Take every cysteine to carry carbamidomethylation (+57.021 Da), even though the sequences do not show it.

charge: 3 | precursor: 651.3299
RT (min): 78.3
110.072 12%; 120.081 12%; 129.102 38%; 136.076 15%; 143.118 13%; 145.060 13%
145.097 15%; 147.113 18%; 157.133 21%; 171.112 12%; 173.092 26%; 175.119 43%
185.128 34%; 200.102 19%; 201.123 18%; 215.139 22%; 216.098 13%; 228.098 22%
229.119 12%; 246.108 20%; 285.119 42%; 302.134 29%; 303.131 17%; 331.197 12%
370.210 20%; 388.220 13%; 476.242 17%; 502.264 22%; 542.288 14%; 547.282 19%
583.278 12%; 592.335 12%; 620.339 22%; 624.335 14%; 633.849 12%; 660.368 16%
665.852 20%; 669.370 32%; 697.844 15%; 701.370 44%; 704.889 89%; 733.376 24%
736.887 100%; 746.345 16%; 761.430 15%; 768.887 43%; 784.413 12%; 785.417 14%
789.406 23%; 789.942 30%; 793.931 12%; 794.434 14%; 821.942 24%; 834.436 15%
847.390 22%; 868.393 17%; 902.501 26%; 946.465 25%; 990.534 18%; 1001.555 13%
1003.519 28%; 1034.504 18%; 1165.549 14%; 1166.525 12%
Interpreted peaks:
145.060,b2
175.119,y1
228.098,b3-H2O
246.108,b3
285.119,b4-H2O
303.131,b4
592.335,y10-CH4SO²⁺
624.335,y10²⁺
665.852,y11-CH4SO²⁺
697.844,y11²⁺
701.370,y12-CH4SO²⁺
733.376,y12²⁺
736.887,y13-CH4SO²⁺
768.887,y13²⁺
Ranked matches:
1) SGTGIAAM[Oxidation]SVMRPELIM[Oxidation]R (prob. 0.45)
2) SGTGIAAM[Oxidation]SVM[Oxidation]RPELIMR (prob. 0.40)
These differ only in where the modification sits.
Protein: V-type proton ATPase proteolipid subunit (DPMN_191608, A0A9D4BG02) | Precursor neutral mass: 1950.968 Da

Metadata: organism=Dreissena rostriformis bugensis. Sample details: material: digestive gland. enzyme=trypsin. MS/MS acquired on Q Exactive HF-X.